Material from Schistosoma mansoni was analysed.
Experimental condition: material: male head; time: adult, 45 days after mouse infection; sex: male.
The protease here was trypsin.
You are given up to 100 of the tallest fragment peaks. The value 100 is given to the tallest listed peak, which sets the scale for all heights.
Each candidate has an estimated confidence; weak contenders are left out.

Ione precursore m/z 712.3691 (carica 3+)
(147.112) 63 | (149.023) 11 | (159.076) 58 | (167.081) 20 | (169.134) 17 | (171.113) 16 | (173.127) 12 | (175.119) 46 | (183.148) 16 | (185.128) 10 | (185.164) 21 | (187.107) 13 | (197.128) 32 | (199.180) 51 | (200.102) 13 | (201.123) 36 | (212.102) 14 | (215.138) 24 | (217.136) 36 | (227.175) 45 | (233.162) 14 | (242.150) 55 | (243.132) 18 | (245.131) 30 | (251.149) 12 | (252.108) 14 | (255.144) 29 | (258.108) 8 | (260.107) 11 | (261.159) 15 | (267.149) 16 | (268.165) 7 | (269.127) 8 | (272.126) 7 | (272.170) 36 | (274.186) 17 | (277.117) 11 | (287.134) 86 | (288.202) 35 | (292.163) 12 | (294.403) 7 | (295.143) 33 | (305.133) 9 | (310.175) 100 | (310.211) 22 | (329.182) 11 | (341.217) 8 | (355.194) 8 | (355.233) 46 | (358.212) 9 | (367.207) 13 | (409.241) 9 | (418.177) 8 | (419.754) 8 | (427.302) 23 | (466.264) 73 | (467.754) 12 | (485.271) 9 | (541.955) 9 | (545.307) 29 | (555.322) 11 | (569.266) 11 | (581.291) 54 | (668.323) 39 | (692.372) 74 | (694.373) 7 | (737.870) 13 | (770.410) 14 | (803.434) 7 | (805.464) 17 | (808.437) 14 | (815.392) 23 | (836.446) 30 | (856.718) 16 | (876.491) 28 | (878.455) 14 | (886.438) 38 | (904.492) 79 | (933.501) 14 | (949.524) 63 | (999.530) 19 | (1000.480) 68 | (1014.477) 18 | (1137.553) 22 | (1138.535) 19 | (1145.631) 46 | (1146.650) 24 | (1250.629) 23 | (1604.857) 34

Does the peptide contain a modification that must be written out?
Yes. To report: deamidation on N15.

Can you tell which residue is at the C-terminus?
Lysine, i.e. K.

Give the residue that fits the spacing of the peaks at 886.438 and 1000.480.
The separation is 114.042, consistent with asparagine (N) at residue mass 114.043.

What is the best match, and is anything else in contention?
SAQMLLQLLHNAFSN(+0.98)GVYK 99%

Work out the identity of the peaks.
* 310.175 = y2
* 287.134 = b3
* 466.264 = y4
* 1000.480 = y9
* 147.112 = y1
* 159.076 = b2
* 581.291 = y5
* 355.233 = internal LLQ
* 668.323 = y6
* 886.438 = y8
* 1604.857 = y14
* 815.392 = y7
* 1250.629 = y11
* 1137.553 = y10
* 737.870 = y13-NH3(2+)
* 292.163 = y2-H2O
* 569.266 = y10(2+)
* 358.212 = internal MLL
* 409.241 = y3
* 418.177 = b4
* 269.127 = b3-H2O
* 272.126 = internal N(+0.98)GV

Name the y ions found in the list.
y1, y2, y3, y4, y5, y6, y7, y8, y9, y10, y11 and y14.